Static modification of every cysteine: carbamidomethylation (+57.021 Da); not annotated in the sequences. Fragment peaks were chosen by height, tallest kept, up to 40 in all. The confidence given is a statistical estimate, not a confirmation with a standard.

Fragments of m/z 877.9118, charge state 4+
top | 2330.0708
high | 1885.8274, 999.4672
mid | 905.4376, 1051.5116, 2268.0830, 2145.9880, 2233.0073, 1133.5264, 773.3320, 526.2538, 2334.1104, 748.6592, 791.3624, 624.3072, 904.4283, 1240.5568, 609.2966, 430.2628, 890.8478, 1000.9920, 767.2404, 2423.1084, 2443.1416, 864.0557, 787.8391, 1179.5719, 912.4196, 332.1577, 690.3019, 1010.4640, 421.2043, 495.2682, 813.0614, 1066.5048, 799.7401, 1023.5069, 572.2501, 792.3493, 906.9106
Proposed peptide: FRCPETLFQPSFIGMESAGIHETTYN[Deamidated]SIM[Oxidation]K
ID confidence: strong, 85%
Could also be: something else, very weak, 15%
Elemental formula: C155H234N38O49S3 | Theoretical neutral mass: 3507.6149 Da | Explained intensity: 53% | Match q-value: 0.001 | Measured neutral mass: 3507.618 Da | Residues the ladder does not order: F1-E5, F12-I13, G14-I20, H21-Y25, N26-K30
Fragment annotation:
y5: 609.2966
y10: 1240.5568
y17: 1885.8274
y19: 2145.9880
y20: 2233.0073
y21: 2330.0708
b5: 690.3019
b6: 791.3624
b7: 904.4283
b8: 1051.5116
b8++: 526.2538
b9: 1179.5719
b6-H2O: 773.3320
a8: 1023.5069

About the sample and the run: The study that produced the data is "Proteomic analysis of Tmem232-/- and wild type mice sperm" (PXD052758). Organism(s): Mus musculus. The sample: material: sperm from caudal epididymis; time: 8 weeks old; multiplexed genotypes: Tmem232 knockout and wild type. The protease here was trypsin. Instrument of acquisition: timsTOF Pro. These are deconvoluted peaks, so an ion of higher charge, the precursor included, can appear at its 1+ m/z.